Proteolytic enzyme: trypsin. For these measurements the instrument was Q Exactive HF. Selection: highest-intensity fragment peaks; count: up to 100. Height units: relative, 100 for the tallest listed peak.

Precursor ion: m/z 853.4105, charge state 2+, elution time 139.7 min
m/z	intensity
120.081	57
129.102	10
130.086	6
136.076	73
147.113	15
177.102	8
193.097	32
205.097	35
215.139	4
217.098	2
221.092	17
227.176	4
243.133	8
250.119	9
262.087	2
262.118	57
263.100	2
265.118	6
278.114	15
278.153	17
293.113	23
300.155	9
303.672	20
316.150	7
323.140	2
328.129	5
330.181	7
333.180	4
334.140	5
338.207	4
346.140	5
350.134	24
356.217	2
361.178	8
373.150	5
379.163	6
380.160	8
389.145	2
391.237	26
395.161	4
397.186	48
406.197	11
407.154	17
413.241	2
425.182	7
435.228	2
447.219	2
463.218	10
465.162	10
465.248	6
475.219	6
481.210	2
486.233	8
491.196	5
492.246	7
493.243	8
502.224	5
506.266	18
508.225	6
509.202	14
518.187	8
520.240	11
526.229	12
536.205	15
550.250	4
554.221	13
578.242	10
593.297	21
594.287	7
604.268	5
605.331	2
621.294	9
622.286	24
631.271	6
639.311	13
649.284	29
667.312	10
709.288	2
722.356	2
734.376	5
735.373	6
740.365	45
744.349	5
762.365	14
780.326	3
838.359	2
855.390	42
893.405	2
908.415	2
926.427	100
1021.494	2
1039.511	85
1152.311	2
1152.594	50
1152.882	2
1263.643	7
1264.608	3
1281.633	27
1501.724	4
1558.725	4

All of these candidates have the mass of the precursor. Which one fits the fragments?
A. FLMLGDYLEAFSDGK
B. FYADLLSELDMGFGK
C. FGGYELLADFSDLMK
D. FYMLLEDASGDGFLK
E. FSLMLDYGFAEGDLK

The answer is C. Matches (b and y ions) = 3 for A, 2 for B, 17 for C, 2 for D and 2 for E.

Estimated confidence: 0.99
Assigned peaks:
120.081	imm(F)
129.102	y1-18
130.086	y1-17
136.076	imm(Y)
147.113	y1
177.102	a2
193.097	internal-GY-28
205.097	b2
215.139	internal-EL-28
221.092	internal-GY
227.176	internal-LL
243.133	internal-EL
262.118	b3
265.118	internal-YE-28
278.114	internal-GGY
278.153	y2
293.113	internal-YE
300.155	internal-LAD
316.150	internal-SDL
334.140	internal-ADF
338.207	internal-ELL-18
350.134	internal-GYE
356.217	internal-ELL
391.237	y3
397.186	a4
406.197	internal-YEL
407.154	internal-GGYE
413.241	internal-LLAD
425.182	b4
463.218	internal-GYEL
465.162	internal-DFSD
506.266	y4
526.229	a5
554.221	b5
593.297	y5
639.311	a6
667.312	b6
722.356	y6-18
740.365	y6
838.359	y7-17
855.390	y7
908.415	y8-18
926.427	y8
1021.494	y9-18
1039.511	y9
1152.594	y10
1264.608	y11-17
1281.633	y11
1501.724	y13